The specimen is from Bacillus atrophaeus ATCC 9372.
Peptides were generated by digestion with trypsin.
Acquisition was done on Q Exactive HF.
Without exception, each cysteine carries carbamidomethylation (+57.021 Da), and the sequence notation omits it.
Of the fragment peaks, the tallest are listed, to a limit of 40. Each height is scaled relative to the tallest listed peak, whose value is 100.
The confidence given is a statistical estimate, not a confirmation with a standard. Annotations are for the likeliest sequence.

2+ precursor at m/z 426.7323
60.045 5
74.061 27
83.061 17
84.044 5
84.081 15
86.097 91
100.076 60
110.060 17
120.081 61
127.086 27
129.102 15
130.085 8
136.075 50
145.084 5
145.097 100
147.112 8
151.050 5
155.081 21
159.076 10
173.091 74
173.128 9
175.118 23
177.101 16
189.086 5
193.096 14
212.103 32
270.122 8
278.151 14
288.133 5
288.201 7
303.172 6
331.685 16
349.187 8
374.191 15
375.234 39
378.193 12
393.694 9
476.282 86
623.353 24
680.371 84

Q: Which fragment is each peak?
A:
175.12  y1
288.20  y2
375.23  y3
476.28  y4
623.35  y5
680.37  y6
173.09  b2
303.17  y5-H2O 2+
331.69  y6-H2O 2+
155.08  b2-H2O
212.10  b3-H2O
145.10  a2
159.08  internal-TG
189.09  internal-TS
60.05  S immonium
74.06  T immonium
86.10  L/I immonium
120.08  F immonium

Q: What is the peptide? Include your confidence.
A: ATGFTSIR
Assignment confidence: firm, 99%

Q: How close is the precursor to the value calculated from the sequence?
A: Theory gives m/z 426.7323; the error is then -0.1 ppm.

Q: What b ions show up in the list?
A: b2.

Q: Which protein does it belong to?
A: YfkM (BATR1942_01500, A0ABM5LTU7), residues 121 to 128.

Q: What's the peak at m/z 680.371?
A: m/z 680.371 is identified as y6, representing the last 6 residues (GFTSIR), charge 1+.